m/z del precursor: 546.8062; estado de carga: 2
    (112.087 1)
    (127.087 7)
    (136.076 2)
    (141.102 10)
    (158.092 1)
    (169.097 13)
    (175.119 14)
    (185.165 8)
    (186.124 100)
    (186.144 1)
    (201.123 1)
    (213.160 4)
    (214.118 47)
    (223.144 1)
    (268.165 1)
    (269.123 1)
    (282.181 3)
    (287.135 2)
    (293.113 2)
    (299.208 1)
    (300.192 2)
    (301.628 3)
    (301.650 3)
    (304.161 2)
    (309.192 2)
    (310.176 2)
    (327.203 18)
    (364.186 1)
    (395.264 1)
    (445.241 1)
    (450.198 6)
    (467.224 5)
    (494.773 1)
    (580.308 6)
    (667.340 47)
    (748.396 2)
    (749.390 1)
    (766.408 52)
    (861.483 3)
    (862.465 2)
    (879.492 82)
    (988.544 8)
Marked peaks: 112.087: immonium R-NH3, 136.076: immonium Y, 158.092: y1-NH3, 175.119: y1, 185.165: int(VL-CO), 186.124: a2, 201.123: int(SL), 213.160: int(VL), 214.118: b2, 282.181: int(LVS-H2O), 287.135: y2-NH3, 293.113: int(YE), 299.208: a3, 300.192: int(LVS), 304.161: y2, 309.192: b3-H2O, 310.176: b3-NH3, 327.203: b3, 364.186: int(SLY), 450.198: y3-NH3, 467.224: y3, 580.308: y4, 667.340: y5, 748.396: y6-H2O, 766.408: y6, 861.483: y7-H2O, 862.465: y7-NH3, 879.492: y7
Top candidate: NVLVSLYER
ID confidence: 99%
Mods: none; Monoisotopic mass: 1091.5975 Da; Error: +0.3 ppm; Residues the ladder does not order: N1-V2

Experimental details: The biological material was derived from Xenopus laevis. The study characterises the protein composition of calvaria (frontoparietal) bone from metamorphic Xenopus laevis tadpoles, to compare variation between sister proteins produced by gene duplication. Bone matrix proteins were extracted sequentially with guanidine (E1) and then EDTA (E2) and analysed by shotgun proteomics. Experimental condition: material: calvaria bone (frontoparietal); time: stage NF60 (metamorphic tadpole). Cleavage enzyme: trypsin. Acquisition: HCD on Q Exactive HF-X.